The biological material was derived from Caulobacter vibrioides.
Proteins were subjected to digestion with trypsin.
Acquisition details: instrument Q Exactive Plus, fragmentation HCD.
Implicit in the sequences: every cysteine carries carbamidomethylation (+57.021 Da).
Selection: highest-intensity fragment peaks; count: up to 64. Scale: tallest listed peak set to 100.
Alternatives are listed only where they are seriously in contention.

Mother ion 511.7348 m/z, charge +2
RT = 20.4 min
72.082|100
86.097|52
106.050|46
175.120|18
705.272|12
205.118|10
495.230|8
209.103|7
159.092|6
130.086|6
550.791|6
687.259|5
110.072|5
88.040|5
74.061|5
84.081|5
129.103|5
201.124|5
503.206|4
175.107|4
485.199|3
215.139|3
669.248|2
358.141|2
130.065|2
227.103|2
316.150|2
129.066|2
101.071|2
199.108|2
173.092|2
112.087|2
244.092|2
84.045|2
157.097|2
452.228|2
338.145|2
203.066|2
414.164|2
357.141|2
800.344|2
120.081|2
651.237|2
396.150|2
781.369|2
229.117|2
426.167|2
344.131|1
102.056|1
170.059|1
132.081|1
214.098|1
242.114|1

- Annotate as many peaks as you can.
  imm V	72.08
imm L/I	86.10
y1	106.05
b8	705.27
y2	205.12
b8-H2O	687.26
y1-H2O	88.04
imm T	74.06
int DI-CO	201.12
b6	503.21
b6-H2O	485.20
int SDI	316.15
b2	129.07
a2	101.07
int TA	173.09
b3	244.09
int DS	203.07
b5-H2O	414.16
b9-H2O	800.34
int DI	229.12

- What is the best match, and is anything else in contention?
  AGDSTASDIVS, 99%

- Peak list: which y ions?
  y1 and y2.

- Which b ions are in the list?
  b2, b3, b6 and b8.

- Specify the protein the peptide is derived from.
  Sec-independent protein translocase protein TatB (tatB, B8GX56), residues 190 to 200.

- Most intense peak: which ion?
  Ion: imm V. m/z: 72.082. Corresponds to the immonium ion of valine.